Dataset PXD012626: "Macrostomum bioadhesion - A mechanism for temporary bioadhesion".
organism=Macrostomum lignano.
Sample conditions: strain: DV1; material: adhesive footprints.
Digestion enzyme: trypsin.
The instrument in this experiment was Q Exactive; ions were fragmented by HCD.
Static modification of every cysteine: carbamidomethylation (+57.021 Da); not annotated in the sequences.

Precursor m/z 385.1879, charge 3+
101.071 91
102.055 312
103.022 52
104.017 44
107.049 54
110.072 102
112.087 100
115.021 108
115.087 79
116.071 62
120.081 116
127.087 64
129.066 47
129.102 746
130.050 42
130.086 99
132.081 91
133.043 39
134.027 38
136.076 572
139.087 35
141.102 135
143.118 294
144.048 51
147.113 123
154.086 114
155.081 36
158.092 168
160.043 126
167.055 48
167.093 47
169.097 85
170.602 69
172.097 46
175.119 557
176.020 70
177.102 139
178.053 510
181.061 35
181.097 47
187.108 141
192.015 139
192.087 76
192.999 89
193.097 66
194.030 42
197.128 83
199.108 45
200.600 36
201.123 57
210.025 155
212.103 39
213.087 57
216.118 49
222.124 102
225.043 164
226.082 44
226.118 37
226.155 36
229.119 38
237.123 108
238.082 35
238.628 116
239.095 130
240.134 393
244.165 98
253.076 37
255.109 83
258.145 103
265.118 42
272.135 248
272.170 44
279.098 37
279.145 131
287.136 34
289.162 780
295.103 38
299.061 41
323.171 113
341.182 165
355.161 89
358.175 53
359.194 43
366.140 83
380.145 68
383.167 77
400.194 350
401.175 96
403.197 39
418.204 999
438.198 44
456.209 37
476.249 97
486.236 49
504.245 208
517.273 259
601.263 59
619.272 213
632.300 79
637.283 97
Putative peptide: EKTYDVENR - almost certain, 99%
Chemical formula: C48H76N14O19
Share of listed intensity explained: 48%
Bond coverage: 7 of 8
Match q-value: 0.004
Order not shown by the fragments: E1-K2
Assignments: 102.055 a1; 112.087 immonium R-NH3; 136.076 immonium Y; 158.092 y1-NH3; 175.119 y1; 200.600 y3-H2O²⁺; 201.123 int VE-CO; 229.119 int VE; 237.123 int TY-CO; 240.134 b2-H2O; 258.145 b2; 265.118 int TY; 272.135 y2-NH3; 279.098 int YD; 289.162 y2; 341.182 b3-H2O; 359.194 b3; 380.145 int TYD; 400.194 y3-H2O; 401.175 y3-NH3; 418.204 y3; 504.245 b4-H2O; 517.273 y4; 619.272 b5-H2O; 632.300 y5; 637.283 b5